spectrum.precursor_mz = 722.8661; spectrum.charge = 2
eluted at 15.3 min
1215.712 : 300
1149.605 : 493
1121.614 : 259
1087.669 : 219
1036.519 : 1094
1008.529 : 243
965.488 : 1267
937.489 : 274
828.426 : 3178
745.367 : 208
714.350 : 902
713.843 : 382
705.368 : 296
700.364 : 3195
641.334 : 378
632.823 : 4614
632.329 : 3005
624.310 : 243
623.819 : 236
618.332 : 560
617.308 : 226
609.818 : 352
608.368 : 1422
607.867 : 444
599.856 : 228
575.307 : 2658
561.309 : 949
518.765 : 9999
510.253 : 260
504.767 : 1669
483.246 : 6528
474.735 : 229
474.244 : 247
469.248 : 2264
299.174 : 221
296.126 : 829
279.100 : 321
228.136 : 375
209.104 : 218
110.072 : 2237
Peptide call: IREVSDQHAINY
Estimated probability: 99%
Modifications: none | Precursor mass error: +4.8 ppm | Explained intensity: 73% | Bond coverage: 6 of 11 | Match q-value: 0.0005 | Protein: CbiX protein (SAMN02745219_00948, A0A1M6DKB4) | Protein positions: 117-128 | Measured neutral mass: 1443.718 Da
Marked peaks:
110.072  H immonium
209.104  internal-HA
228.136  internal-IN
279.100  y2-NH3
296.126  y2
299.174  internal-AIN
474.244  b8-H2O++
474.735  b8-NH3++
483.246  b8++
510.253  b9-NH3++
518.765  b9++
575.307  b10++
617.308  y5
623.819  b11-NH3++
632.329  b11++
700.364  b6
714.350  p-NH3++
745.367  y6
828.426  b7
937.489  a8
965.488  b8
1008.529  a9
1036.519  b9
1121.614  a10
1149.605  b10

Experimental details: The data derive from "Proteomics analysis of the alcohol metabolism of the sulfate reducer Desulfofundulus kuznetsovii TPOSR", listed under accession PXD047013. Origin (species): Desulfofundulus sp. TPOSR. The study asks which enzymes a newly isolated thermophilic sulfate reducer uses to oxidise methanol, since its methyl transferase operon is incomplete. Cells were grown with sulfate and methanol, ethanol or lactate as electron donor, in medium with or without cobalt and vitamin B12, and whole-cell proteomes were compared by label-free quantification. Conditions of this sample: strain: TPOSR (DSM 110707); genome: GCF_011393055.1; material: cells; treatment: methanol (20 mM) as electron donor; time: mid-exponential phase. Digestion protease: trypsin. Fragmentation was carried out by HCD, with Orbitrap Exploris 480 as the instrument.